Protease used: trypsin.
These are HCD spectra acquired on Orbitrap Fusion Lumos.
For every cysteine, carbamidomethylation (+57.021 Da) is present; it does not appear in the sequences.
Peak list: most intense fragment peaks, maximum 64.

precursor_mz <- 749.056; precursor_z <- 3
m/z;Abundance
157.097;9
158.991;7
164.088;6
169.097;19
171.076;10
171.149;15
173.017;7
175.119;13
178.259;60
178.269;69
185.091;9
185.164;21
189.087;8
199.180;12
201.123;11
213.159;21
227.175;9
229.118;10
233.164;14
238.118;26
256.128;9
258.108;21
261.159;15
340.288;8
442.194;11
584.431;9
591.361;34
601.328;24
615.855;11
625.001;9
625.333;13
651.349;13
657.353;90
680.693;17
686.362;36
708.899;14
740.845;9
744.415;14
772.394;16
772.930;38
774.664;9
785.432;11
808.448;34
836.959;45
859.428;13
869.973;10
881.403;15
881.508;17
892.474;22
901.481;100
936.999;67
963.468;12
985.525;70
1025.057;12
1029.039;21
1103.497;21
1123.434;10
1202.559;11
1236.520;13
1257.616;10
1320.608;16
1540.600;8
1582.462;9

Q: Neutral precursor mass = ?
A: 2244.146 Da, from (m/z − 1.00728) × 3.

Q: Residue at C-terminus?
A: R (arginine).

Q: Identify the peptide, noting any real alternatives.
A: TSSPAQ[Deamidated]GAGASVSALRPDLGFVR
Conf.: high, 99%

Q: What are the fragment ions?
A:
- 175.119: y1 +R
- 591.361: y5
- 615.855: y11++
- 708.899: y13++ +SV
- 744.415: y14++ +A
- 772.930: y15++ +G
- 808.448: y16++ +A
- 836.959: y17++ +G
- 901.481: y18++ +Q[Deamidated]
- 936.999: y19++ +A
- 985.525: y20++ +P
- 657.353: y20+++
- 1029.039: y21++ +S
- 686.362: y21+++
- 189.087: b2 +TS
- 785.432: y7-H2O
- 892.474: y18-H2O++
- 171.076: b2-H2O
- 258.108: b3-H2O
- 157.097: SP-CO internal
- 169.097: PA internal
- 185.091: SP internal
- 201.123: DL-CO internal
- 229.118: DL internal
- 238.118: SPA-H2O internal
- 256.128: SPA internal